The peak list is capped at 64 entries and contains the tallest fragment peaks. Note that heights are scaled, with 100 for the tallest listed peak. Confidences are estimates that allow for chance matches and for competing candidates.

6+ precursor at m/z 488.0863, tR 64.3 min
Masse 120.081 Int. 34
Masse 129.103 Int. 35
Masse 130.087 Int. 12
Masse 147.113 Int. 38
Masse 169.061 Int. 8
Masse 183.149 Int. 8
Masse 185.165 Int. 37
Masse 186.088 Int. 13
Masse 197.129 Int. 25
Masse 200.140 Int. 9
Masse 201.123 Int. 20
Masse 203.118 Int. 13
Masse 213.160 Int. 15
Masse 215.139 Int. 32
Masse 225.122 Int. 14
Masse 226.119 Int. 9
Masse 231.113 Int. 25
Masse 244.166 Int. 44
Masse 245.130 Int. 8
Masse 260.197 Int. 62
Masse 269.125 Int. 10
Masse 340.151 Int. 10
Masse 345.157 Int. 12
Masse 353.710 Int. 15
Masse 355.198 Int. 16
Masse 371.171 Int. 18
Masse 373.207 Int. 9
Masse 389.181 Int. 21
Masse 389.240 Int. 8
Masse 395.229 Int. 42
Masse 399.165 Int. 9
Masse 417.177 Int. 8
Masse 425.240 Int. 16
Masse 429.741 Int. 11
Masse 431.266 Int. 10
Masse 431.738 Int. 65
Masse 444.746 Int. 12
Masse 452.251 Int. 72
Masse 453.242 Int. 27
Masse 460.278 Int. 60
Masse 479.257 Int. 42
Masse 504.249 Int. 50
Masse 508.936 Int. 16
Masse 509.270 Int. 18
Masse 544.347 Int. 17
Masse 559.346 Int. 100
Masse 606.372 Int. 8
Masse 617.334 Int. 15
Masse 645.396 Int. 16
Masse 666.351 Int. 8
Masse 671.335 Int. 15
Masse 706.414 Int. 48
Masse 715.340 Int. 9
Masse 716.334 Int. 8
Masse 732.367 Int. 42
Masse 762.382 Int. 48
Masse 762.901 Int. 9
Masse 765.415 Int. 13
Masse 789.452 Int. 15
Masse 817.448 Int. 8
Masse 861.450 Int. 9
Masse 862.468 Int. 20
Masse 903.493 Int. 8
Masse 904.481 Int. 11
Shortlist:
1) VAEGQTLDLNC(+57.02)VVPGHAHAQVTWHKR [60%]
2) something unlisted [40%]
Observed mass: 2922.474 Da
What each peak is: {"355.198": "y5-H2O++", "508.936": "y13+++", "509.270": "y13+++ iso1", "617.334": "y10++", "666.351": "y17+++", "762.901": "y13++"}

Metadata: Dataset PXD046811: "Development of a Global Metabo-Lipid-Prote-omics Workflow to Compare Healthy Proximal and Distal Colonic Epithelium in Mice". The sample analysed here came from Mus musculus. Recorded for this sample: genotype: wild type; health: healthy. The digestion used trypsin. The peptide ions were fragmented by HCD; the mass spectrometer was Q Exactive HF-X.